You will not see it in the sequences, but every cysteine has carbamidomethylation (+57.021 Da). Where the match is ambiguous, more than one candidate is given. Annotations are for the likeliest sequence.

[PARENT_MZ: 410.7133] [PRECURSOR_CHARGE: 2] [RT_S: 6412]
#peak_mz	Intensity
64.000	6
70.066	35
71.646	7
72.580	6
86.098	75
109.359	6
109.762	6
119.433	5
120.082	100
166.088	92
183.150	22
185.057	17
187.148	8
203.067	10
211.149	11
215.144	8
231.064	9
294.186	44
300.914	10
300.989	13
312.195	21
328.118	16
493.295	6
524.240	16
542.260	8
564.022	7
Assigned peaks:
| m/z | ion |
|---|---|
| 166.09 | y1+ |
| 493.30 | y4+ |
| 231.06 | b2+ |
| 328.12 | b3+ |
| 524.24 | b5-H2O+ |
| 203.07 | a2+ |
| 312.20 | int. PIT |
| 70.07 | imm P |
| 86.10 | imm L/I |
| 120.08 | imm F |
Top candidate: DDPITLF (prob. 75%) or something else (prob. 25%)

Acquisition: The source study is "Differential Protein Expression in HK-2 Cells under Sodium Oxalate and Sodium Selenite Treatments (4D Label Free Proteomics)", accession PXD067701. Sample source (organism): Homo sapiens. Sample conditions: strain: HK-2; material: cells. The digesting enzyme was trypsin. The instrument was Q Exactive, and the fragmentation method was HCD.